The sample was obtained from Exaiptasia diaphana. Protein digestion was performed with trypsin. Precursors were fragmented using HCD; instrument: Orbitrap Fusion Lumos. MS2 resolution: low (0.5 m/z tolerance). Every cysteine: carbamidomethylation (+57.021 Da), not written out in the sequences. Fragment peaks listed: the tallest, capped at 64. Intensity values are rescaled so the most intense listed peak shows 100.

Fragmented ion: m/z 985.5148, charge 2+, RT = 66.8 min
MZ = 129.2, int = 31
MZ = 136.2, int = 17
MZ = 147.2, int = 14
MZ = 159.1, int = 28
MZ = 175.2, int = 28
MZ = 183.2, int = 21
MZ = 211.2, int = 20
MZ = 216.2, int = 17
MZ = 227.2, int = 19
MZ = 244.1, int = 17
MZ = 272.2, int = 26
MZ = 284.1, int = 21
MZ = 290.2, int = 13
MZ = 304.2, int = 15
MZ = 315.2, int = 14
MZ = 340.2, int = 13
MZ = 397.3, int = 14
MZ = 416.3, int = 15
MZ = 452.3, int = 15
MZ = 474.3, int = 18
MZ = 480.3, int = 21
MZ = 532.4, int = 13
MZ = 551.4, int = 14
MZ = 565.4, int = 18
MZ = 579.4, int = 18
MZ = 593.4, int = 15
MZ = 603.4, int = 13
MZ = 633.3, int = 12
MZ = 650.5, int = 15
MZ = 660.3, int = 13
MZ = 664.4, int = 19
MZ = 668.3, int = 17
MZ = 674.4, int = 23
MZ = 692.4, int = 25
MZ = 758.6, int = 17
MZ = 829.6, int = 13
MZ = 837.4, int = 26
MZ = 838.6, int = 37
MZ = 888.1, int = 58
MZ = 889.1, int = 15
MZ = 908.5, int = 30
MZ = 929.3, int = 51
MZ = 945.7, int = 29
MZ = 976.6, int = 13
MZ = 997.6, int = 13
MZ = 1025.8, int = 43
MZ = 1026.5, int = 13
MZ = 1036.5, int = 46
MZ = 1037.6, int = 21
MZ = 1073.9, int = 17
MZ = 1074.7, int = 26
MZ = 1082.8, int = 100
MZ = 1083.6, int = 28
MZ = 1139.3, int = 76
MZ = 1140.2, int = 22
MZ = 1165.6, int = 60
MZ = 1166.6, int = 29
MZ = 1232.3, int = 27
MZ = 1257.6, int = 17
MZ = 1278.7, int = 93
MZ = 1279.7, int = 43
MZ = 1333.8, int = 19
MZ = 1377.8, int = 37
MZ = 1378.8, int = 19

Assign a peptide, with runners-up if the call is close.
LPEGPVVLEQAYAAVEER (confident, 99%)

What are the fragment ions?
136.2: immonium Y
175.2: y1
183.2: a2
211.2: b2
304.2: y2
340.2: b3
397.3: b4
416.3: y3-NH3
532.4: y4
565.4: a6
593.4: b6
603.4: y5
664.4: a7
674.4: y6 or b7-H2O
692.4: b7
837.4: y7
908.5: y8
929.3: y17^2+
976.6: prec-H2O^2+
1036.5: y9
1037.6: y9 isotope
1165.6: y10
1166.6: y10 isotope
1278.7: y11
1279.7: y11 isotope
1377.8: y12
1378.8: y12 isotope